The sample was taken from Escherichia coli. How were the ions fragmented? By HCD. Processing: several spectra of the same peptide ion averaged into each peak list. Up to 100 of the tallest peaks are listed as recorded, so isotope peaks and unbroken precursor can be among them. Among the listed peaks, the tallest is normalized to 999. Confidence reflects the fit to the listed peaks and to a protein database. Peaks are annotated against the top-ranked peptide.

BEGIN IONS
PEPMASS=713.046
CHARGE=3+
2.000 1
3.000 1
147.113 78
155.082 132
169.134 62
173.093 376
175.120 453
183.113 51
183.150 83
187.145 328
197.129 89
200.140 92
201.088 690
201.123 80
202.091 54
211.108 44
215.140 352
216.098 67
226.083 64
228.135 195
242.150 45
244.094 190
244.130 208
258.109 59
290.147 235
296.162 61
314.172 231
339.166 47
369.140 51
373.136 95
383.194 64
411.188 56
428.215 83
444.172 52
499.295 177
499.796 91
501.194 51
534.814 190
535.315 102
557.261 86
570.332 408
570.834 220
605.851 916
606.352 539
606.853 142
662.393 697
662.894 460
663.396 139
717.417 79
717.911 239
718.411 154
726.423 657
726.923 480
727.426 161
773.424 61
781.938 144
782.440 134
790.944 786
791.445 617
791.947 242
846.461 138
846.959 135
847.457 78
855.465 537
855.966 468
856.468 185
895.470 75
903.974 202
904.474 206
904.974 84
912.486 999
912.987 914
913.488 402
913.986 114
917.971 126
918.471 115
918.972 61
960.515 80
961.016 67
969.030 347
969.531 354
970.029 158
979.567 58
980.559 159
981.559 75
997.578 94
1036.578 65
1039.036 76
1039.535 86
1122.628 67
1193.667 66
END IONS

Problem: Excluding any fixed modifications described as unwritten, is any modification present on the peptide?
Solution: Negative.

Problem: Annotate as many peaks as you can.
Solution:
175.12  y1
290.15  y2
997.58  y8
499.30  y8++
534.81  y9++
570.33  y10++
605.85  y11++
662.39  y12++
726.42  y13++
790.94  y14++
855.47  y15++
912.49  y16++
969.03  y17++
201.09  b2
314.17  b3
428.22  b4
557.26  b5
979.57  y8-H2O
980.56  y8-NH3
1122.63  y10-NH3
1193.67  y11-NH3
717.42  y13-H2O++
717.91  y13-NH3++
781.94  y14-H2O++
846.46  y15-H2O++
903.97  y16-NH3++
960.52  y17-NH3++
296.16  b3-H2O
411.19  b4-NH3
173.09  a2
169.13  int. PV-CO
197.13  int. PV
200.14  int. IN-CO
216.10  int. NE-CO
226.08  int. NE-H2O
228.14  int. IN
242.15  int. QL
244.09  int. NE
258.11  int. EQ
373.14  int. NEE
501.19  int. NEEQ
202.09  b2 iso1
499.80  y8++ iso1
535.32  y9++ iso1
570.83  y10++ iso1
606.35  y11++ iso1
606.85  y11++ iso2
662.89  y12++ iso1
663.40  y12++ iso2
718.41  y13-NH3++ iso1
726.92  y13++ iso1
727.43  y13++ iso2
782.44  y14-H2O++ iso1
791.45  y14++ iso1
791.95  y14++ iso2
846.96  y15-H2O++ iso1
847.46  y15-H2O++ iso2
855.97  y15++ iso1
856.47  y15++ iso2
904.47  y16-NH3++ iso1
904.97  y16-NH3++ iso2
912.99  y16++ iso1
913.49  y16++ iso2
913.99  y16++ iso3
961.02  y17-NH3++ iso1
969.53  y17++ iso1
970.03  y17++ iso2
981.56  y8-NH3 iso1

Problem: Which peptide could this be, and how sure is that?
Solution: AEINEEQLAAAPVIIREDR, 0.99